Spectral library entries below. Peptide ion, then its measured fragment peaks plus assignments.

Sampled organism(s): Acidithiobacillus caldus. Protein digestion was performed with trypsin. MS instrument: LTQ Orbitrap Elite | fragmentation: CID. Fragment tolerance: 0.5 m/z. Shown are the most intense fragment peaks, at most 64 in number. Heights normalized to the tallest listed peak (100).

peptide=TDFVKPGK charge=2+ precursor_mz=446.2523
128.94/2
147.11/3 "y1"
171.04/9
173.05/2
175.04/2
189.07/9 "a2"
209.02/3
217.00/20 "b2"
218.00/2
219.26/3
243.06/2
246.11/5
247.18/2
258.11/3
272.19/4
276.13/3
280.17/6
301.18/20 "y3"
302.21/2
329.20/3
338.26/64 "y6 2+"
339.05/7
341.03/5
341.99/16
346.17/2 "b3-H2O"
362.48/3
364.16/16 "b3"
365.13/3 "b3 iso1"
384.89/3
387.61/2
389.07/2
395.75/16 "y7 2+"
396.63/2
397.68/2
411.24/7 "y4-H2O"
417.24/2
424.53/5
427.53/3
428.30/12
429.25/30 "y4"
430.09/100
430.74/2
435.21/8 "a4"
436.24/12
437.22/55 "parent-H2O 2+"
437.93/9
463.17/9 "b4"
510.34/3 "y5-H2O"
528.38/37 "y5"
529.36/8 "y5 iso1"
557.40/2
610.39/7
611.44/2
645.32/4
648.38/2
657.45/5 "y6-H2O"
672.23/2
675.43/59 "y6"
676.41/17 "y6 iso1"
681.38/2
689.36/2
745.40/2 "b7"
763.44/3
790.42/3 "y7"
ID confidence: 99%

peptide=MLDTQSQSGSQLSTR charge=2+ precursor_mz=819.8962
359.18/13
363.16/27 "y3"
416.25/8
444.12/27
461.22/7 "b4"
462.15/13
476.29/19 "y4"
531.28/13
571.37/11 "b5-H2O"
575.24/12
589.32/13 "b5"
604.39/15 "y5"
631.72/9
640.35/8 "y12 2+"
641.19/7
646.40/58
658.34/6 "b6-H2O"
673.41/7 "y6-H2O"
676.35/8 "b6"
680.24/8
689.23/18
691.44/49 "y6"
692.40/16 "y6 iso1"
725.28/7
728.34/8
748.43/40 "y7"
749.45/11 "y7 iso1"
755.32/10
769.42/6
775.38/9
776.40/19 "a7"
777.44/31
778.42/7
786.43/10 "b7-H2O"
787.54/10
788.60/8
789.55/11
790.47/9
791.38/6
793.23/11
794.36/6
797.35/8
798.34/17
799.34/6
801.56/33
802.40/100
803.35/64
804.36/15
810.91/78 "parent-H2O 2+"
835.47/49 "y8"
836.49/15 "y8 iso1"
873.45/11 "b8-H2O"
891.47/7 "b8"
942.31/9
963.55/23 "y9"
974.52/9
1050.59/46 "y10"
1051.54/15 "y10 iso1"
1163.52/8 "b11"
1178.66/11 "y11"
1258.61/7 "b12-H2O"
1276.68/16 "b12"
1277.65/9 "b12 iso1"
1394.79/8 "y13"
ID confidence: 99%

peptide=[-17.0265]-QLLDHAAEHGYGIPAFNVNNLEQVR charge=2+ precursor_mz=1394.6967
562.51/5
590.28/15 "b5"
591.23/5 "b5 iso1"
643.36/5 "b6-H2O"
661.36/18 "b6"
662.34/8 "b6 iso1"
732.38/15 "b7"
733.59/6
843.41/5 "b8-H2O"
861.47/25 "b8"
862.46/9 "b8 iso1"
872.49/9 "y7"
936.48/16
937.47/9
970.48/8 "a9"
971.54/7 "y8"
998.49/20 "b9"
999.50/11 "b9 iso1"
1055.55/13 "b10"
1056.50/7 "b10 iso1"
1064.87/5 "y19 2+"
1085.61/12 "y9"
1086.59/7 "y9 iso1"
1160.03/14
1160.75/14
1168.34/5
1169.03/100 "y21 2+"
1190.60/6 "a11"
1218.61/21 "b11"
1219.63/9 "b11 iso1"
1226.78/9
1232.78/11 "y10"
1275.66/32 "b12"
1276.62/19 "b12 iso1"
1277.79/5
1360.74/24 "a13"
1361.79/18
1362.70/4
1366.65/5
1370.76/16 "b13-H2O"
1371.75/8
1376.95/9
1377.82/26
1383.73/20 "y12-NH3"
1384.79/11 "y12-NH3 iso1"
1400.80/56 "y12"
1401.80/46 "y12 iso1"
1402.77/10
1513.83/8 "y13"
1514.94/6 "y13 iso1"
1556.82/4 "b15"
1570.89/21 "y14"
1571.86/19 "y14 iso1"
1572.85/6
1703.85/5 "b16"
1704.87/5 "b16 iso1"
1733.99/12 "y15"
1734.97/9 "y15 iso1"
1790.94/51 "y16"
1791.96/43 "y16 iso1"
1792.94/19
1928.04/30 "y17"
1929.03/31 "y17 iso1"
1930.21/12
ID confidence: 99%

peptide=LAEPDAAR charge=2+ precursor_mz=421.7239
157.27/9 "a2 or y1-H2O"
175.16/6 "y1"
185.09/31 "b2"
186.01/2
203.11/1
209.12/3
246.16/6 "y2"
265.27/3 "y5 2+"
286.20/3 "a3"
288.11/2
296.01/2
296.99/2
311.70/2
314.20/45 "b3"
315.15/3
317.20/3 "y3"
320.01/1
320.69/18 "y6-H2O 2+"
321.43/2
324.25/1
329.70/17 "y6 2+"
333.08/2
335.72/2
343.06/1
348.79/1
357.29/4
358.33/2
363.33/4
367.38/1
369.31/19
373.02/2
386.35/1
392.30/7
393.02/2
395.13/4
399.57/2
400.71/2
403.23/1
404.44/6
408.77/2
410.08/10
412.17/2
412.88/12 "parent-H2O 2+"
415.23/1
432.23/3 "y4"
452.44/10
466.20/6
503.45/1
529.26/100 "y5"
530.25/16 "y5 iso1"
553.52/8
640.28/1
658.34/47 "y6"
659.36/10 "y6 iso1"
729.38/6 "y7"
ID confidence: 99%